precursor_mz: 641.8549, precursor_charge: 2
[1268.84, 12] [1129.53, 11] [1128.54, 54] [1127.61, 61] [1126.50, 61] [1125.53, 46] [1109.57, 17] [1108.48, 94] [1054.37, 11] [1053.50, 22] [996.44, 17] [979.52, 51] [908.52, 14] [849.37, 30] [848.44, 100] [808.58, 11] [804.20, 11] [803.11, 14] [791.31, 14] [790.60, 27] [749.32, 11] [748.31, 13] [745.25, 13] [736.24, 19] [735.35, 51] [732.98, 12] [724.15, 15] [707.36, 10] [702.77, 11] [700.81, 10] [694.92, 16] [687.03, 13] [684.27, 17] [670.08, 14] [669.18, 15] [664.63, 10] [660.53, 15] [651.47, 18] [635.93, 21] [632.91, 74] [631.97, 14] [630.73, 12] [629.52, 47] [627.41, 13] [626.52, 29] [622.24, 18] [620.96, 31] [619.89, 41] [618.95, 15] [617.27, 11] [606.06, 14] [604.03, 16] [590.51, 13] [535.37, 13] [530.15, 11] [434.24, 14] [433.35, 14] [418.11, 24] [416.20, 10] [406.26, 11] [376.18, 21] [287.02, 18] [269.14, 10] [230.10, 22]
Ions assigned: b(1) or y(2)-NH3 (287.02) | a(2) (406.26) | b(2)-H2O (416.20) | y(3)-NH3 (418.11) | b(2) (434.24) | b(3) (535.37) | b(4) (622.24) | precursor-H2O++ (632.91) | a(5) (707.36) | b(5) (735.35) | b(5) isotope (736.24) | y(6) (748.31) | b(6) (848.44) | y(7) (849.37) | b(7) (979.52) | y(8) (996.44) | b(8) (1108.48) | b(8) isotope (1109.57)
Proposed sequence: (tmt)-GFTSLLMER
Reliability: 99%
Next best: none in contention
Modified residues: a TMT 6/10/11-plex tag on the N-terminus | Elemental formula: C54[13C]4H96N13[15N]O16S | Calculated monoisotopic mass: 1281.6954 Da | Error: -0.1 ppm | Intensity explained: 39% | Backbone bonds with an ion: 8 of 8 | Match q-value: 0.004 | Precursor neutral mass: 1281.695 Da | Order taken from the database: none

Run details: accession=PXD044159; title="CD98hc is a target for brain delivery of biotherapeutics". organism=Homo sapiens. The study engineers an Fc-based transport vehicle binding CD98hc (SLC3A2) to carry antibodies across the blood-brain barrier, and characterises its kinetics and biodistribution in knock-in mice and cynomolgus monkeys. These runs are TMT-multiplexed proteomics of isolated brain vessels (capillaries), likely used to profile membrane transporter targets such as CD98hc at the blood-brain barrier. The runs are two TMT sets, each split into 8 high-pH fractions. The peptides come from proteins digested with trypsin. Run on Orbitrap Fusion, fragmented with CID. Low-resolution MS/MS; allow 0.5 m/z on fragment masses.